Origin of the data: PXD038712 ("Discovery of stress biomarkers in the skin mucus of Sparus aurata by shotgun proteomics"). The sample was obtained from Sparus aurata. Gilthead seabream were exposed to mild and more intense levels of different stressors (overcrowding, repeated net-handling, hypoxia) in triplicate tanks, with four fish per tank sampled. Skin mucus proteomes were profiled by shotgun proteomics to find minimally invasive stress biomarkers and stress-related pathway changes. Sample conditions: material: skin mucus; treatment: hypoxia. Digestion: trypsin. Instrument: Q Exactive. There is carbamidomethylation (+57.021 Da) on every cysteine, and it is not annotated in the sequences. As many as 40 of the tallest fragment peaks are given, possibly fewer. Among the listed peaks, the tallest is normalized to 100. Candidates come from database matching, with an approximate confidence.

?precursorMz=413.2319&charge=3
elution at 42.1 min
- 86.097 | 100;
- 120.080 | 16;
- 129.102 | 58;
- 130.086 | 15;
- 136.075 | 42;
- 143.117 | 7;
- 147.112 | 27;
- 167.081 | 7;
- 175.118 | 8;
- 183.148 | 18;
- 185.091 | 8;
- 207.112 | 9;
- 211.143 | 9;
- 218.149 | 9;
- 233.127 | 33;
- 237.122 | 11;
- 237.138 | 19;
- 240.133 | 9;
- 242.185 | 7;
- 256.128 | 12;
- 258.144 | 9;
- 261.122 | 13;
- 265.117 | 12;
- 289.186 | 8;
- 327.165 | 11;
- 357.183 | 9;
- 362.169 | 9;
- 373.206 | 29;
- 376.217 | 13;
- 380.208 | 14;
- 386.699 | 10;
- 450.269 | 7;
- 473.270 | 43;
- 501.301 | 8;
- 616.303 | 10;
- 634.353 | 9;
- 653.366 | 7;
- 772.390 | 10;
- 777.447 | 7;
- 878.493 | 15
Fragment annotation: 147.11 is y1; 373.21 is y3; 501.30 is y4; 777.45 is y6; 878.49 is y7; 380.21 is y9 3+; 129.10 is y1-H2O; 130.09 is y1-NH3; 258.14 is y2-H2O; 362.17 is internal PYT; 86.10 is L/I immonium; 136.08 is Y immonium
ID: VPYTYLKPEK [99%]
Chemical formula: C60H92N12O16; Cleavages seen: 6 of 9; Precursor neutral mass: 1236.674 Da